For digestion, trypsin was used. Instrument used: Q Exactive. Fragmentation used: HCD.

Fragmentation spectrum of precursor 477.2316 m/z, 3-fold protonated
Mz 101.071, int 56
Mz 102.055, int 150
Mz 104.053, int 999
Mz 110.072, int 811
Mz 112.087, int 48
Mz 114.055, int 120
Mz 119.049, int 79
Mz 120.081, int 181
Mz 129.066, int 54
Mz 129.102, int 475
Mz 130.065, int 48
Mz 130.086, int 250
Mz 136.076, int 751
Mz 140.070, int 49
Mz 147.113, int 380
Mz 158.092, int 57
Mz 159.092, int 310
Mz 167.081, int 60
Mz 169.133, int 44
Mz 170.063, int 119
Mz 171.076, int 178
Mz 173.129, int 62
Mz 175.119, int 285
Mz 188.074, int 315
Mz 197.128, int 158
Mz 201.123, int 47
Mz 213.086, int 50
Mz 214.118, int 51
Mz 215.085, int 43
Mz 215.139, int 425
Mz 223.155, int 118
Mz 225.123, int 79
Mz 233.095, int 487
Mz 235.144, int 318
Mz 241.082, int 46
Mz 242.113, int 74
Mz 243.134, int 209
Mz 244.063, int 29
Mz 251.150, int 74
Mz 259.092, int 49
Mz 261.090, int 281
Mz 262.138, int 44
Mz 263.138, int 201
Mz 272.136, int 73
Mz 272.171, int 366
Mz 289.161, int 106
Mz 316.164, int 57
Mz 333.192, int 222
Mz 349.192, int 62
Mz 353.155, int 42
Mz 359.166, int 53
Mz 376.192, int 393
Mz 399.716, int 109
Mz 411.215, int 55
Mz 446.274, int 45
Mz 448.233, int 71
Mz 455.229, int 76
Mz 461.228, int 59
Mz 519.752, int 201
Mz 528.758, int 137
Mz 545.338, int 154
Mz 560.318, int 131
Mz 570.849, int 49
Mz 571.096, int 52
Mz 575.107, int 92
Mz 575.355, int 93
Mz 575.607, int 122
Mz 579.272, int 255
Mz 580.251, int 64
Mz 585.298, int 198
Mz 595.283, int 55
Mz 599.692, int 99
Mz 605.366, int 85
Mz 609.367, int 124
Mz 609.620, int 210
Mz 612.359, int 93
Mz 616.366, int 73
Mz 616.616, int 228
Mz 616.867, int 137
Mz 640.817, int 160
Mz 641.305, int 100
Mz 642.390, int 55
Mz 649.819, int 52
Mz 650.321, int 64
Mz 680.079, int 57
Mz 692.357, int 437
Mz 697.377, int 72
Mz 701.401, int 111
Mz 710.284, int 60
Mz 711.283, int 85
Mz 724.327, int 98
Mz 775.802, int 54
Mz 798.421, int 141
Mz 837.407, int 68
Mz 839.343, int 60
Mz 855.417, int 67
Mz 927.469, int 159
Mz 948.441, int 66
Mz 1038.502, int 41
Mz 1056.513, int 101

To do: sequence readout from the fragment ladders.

The uncharged mass of the precursor at m/z 477.2316 (3+) is 1428.673 Da.

y-ion ladder, read starting at the C-terminus, from H2O plus a proton (19.018):
y1 147.113: +128.095 = K
y2 333.192: +186.079 = W
y3 446.274: +113.082 = L/I
y4 560.318: +114.044 = N
y5 697.377: +137.059 = H
y6 798.421: +101.044 = T
y7 927.469: +129.048 = E
y8 1056.513: +129.044 = E
Interval from the last y ion to the full peptide (MH+): 373.17 = an unassigned stretch

Reading, N- to C-terminus: [373.17 Da]EETHNLWK (unresolved stretches are given as masses). Read L as L or I.

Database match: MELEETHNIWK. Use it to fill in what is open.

The gap of 373.17 is MEL, calculated 373.167.
Total: 1428.671 Da calculated, 1428.673 Da from the precursor.

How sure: confident
Assignments: E immonium at 102.06 | M immonium at 104.05 | H immonium at 110.07 | y1-H2O at 129.10 | y1-NH3 at 130.09 | y1 at 147.11 | W immonium at 159.09 | a2 at 233.10 | b2 at 261.09 | y2-NH3 at 316.16 | y2 at 333.19 | y5^2+ at 349.19 | internal-THN at 353.16 | y6^2+ at 399.72 | y3 at 446.27 | y7-H2O^2+ at 455.23 | y8-H2O^2+ at 519.75 | y8^2+ at 528.76 | y4 at 560.32 | y9^2+ at 585.30 | y10-H2O^2+ at 640.82 | y10-NH3^2+ at 641.31 | y10^2+ at 649.82 | y10^2+ 13C at 650.32 | y5 at 697.38 | y6 at 798.42 | y7 at 927.47 | y8-H2O at 1038.50 | y8 at 1056.51